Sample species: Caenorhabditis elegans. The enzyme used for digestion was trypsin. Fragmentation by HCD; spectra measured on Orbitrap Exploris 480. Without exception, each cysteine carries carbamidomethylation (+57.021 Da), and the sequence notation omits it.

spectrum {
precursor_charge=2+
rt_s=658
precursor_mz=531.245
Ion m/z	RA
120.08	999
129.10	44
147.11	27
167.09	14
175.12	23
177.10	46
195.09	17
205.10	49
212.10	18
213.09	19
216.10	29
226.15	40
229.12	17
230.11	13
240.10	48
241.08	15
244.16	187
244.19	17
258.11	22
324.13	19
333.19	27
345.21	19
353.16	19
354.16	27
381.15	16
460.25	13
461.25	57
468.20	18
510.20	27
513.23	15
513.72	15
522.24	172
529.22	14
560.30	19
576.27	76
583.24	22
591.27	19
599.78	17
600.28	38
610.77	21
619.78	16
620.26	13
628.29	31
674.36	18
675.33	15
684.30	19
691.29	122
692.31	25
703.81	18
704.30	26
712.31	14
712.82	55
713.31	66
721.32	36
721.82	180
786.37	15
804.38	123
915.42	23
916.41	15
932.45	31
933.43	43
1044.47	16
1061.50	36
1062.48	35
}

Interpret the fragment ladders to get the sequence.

Since the precursor at m/z 531.245 has charge 2+, its neutral mass is 1060.475 Da.

In the y series, reading runs from the C-terminus and begins at water plus a proton (19.018):
y1 175.12: +156.10 = R
y3 333.19: +158.07 = a gap (could be A + S, or G + T, in either order)
y4 461.25: +128.06 = Q
y5 576.27: +115.02 = D
y6 691.29: +115.02 = D
y7 804.38: +113.09 = L/I
y8 933.43: +129.05 = E
MH+ minus the last y ion: 128.05 = Q

From these steps alone: QELDDQ{158.07}R. Mass does not tell L from I, so L stands for either.

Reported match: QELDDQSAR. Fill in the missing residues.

SA weighs 158.069, for the gap of 158.07.
Its calculated mass is 1060.479 Da, and the precursor gives 1060.475.

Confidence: near certain
Annotated peaks: 175.12 [y1], 333.19 [y3], 461.25 [y4], 576.27 [y5], 691.29 [y6], 804.38 [y7], 933.43 [y8], 258.11 [b2], 786.37 [y7-H2O], 915.42 [y8-H2O], 916.41 [y8-NH3], 240.10 [b2-H2O], 241.08 [b2-NH3], 354.16 [b3-NH3], 468.20 [b4-H2O], 583.24 [b5-H2O], 230.11 [a2], 522.24 [prec-H2O++]